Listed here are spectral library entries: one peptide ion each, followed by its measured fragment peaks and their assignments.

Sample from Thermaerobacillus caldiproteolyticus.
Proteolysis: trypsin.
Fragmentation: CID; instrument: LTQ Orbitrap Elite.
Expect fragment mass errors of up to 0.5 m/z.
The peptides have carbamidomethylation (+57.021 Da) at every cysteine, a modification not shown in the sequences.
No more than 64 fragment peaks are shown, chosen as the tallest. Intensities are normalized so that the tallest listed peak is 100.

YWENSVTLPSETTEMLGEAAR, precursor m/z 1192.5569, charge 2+
1) 503.27 (2) y5
2) 593.34 (1)
3) 616.51 (3) y6
4) 733.39 (1)
5) 744.27 (2)
6) 747.38 (2) y7
7) 761.41 (1)
8) 779.48 (1)
9) 807.42 (1)
10) 827.36 (1)
11) 845.36 (1)
12) 858.52 (2)
13) 862.51 (1)
14) 876.44 (2) y8
15) 903.54 (2)
16) 912.53 (1)
17) 930.53 (1)
18) 931.59 (1)
19) 940.51 (2)
20) 947.68 (1)
21) 948.53 (2)
22) 957.49 (3)
23) 958.36 (5)
24) 959.26 (1)
25) 975.44 (8) b8-H2O
26) 976.39 (10) b8-NH3
27) 977.31 (1) b8-NH3 iso1
28) 977.93 (2)
29) 993.47 (4) b8
30) 1034.11 (2)
31) 1078.52 (4) y10
32) 1130.53 (1)
33) 1174.83 (3)
34) 1207.67 (2)
35) 1294.70 (2) y12
36) 1300.76 (2)
37) 1373.80 (3)
38) 1374.87 (1)
39) 1391.64 (100) y13
40) 1392.59 (19) y13 iso1
41) 1393.46 (1)
42) 1429.84 (3)
43) 1430.67 (3)
44) 1431.81 (1)
45) 1504.92 (12) y14
46) 1506.01 (3) y14 iso1
47) 1535.90 (1)
48) 1543.29 (1)
49) 1599.86 (2)
50) 1601.04 (1)
51) 1601.78 (1)
52) 1605.77 (18) y15
53) 1606.94 (4) y15 iso1
54) 1670.96 (1)
55) 1672.10 (1)
56) 1705.02 (3) y16
57) 1706.11 (1) y16 iso1
58) 1907.13 (1)
Reliability: secure, 99%

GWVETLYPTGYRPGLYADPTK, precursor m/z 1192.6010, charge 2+
1) 345.13 (7) y3
2) 407.19 (3)
3) 472.18 (3) b4
4) 522.08 (3)
5) 569.49 (5)
6) 617.37 (3)
7) 658.46 (6) a6
8) 668.38 (11) b6-H2O
9) 673.46 (4)
10) 686.41 (7) b6
11) 702.36 (3)
12) 704.64 (3)
13) 768.34 (3) y14^2+
14) 831.35 (10) b7-H2O
15) 832.44 (6) b7-H2O iso1
16) 850.02 (10) y15^2+
17) 906.73 (3)
18) 956.94 (3) y17^2+
19) 957.58 (11)
20) 961.49 (15) y9
21) 962.38 (5) y9 iso1
22) 993.63 (6)
23) 1021.58 (8) y18^2+
24) 1071.47 (8) y19^2+
25) 1117.55 (4) y10
26) 1119.01 (5)
27) 1119.85 (7)
28) 1120.70 (3)
29) 1164.69 (4)
30) 1171.53 (7)
31) 1173.49 (4)
32) 1175.55 (3)
33) 1239.83 (3)
34) 1337.62 (7) y12
35) 1338.68 (5) y12 iso1
36) 1354.56 (13)
37) 1355.69 (11)
38) 1356.76 (3)
39) 1407.78 (6)
40) 1408.52 (3)
41) 1423.74 (11) b12
42) 1424.81 (4) b12 iso1
43) 1438.79 (4) y13
44) 1439.81 (4) y13 iso1
45) 1467.92 (3)
46) 1518.86 (6)
47) 1519.88 (3)
48) 1535.76 (100) y14
49) 1536.78 (87) y14 iso1
50) 1537.75 (23)
51) 1568.93 (4)
52) 1569.75 (5)
53) 1570.79 (3)
54) 1681.85 (7) y15-NH3
55) 1683.97 (3)
56) 1698.80 (26) y15
57) 1699.79 (30) y15 iso1
58) 1700.98 (5)
59) 1812.00 (5) y16
60) 1812.85 (9)
61) 1913.09 (4) y17
62) 1914.08 (3) y17 iso1
63) 1925.01 (6) b17
64) 1926.31 (4)
Reliability: secure, 99%